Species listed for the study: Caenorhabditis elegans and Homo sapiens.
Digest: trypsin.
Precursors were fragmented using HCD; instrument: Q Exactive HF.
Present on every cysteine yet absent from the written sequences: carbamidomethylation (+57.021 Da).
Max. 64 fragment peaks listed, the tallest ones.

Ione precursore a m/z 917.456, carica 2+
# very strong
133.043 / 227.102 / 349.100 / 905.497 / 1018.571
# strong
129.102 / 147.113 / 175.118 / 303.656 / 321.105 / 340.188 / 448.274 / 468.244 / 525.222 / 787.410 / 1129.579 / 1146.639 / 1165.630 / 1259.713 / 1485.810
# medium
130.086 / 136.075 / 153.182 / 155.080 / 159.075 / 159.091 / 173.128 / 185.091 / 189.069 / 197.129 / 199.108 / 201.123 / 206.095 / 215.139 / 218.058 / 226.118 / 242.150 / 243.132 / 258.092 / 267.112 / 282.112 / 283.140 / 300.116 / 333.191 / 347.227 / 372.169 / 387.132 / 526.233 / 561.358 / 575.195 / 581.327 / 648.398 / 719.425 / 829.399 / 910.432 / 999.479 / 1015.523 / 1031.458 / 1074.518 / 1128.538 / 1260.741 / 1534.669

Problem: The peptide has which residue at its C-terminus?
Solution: Lysine, i.e. K.

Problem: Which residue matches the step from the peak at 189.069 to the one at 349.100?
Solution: The peaks are 160.031 apart, matching cysteine (C) with carbamidomethylation with residue mass 160.031.

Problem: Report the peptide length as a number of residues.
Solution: 17 amino acid residues.

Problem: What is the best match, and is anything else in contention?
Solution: MGCPELQIGEASITSLK
Assignment confidence: very strong, 99%

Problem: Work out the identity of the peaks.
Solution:
m/z 147.113: y1 +K
m/z 347.227: y3 +SL
m/z 448.274: y4 +T
m/z 561.358: y5 +I
m/z 648.398: y6 +S
m/z 719.425: y7 +A
m/z 905.497: y9 +GE
m/z 1018.571: y10 +I
m/z 1146.639: y11 +Q
m/z 1259.713: y12 +L
m/z 1485.810: y14 +PE
m/z 189.069: b2 +MG
m/z 349.100: b3 +C
m/z 575.195: b5 +PE
m/z 129.102: y1-18
m/z 130.086: y1-17
m/z 321.105: a3
m/z 340.188: int PEL
m/z 387.132: int CPE
m/z 468.244: int PELQ
m/z 581.327: int PELQI
m/z 133.043: imm(C(cam))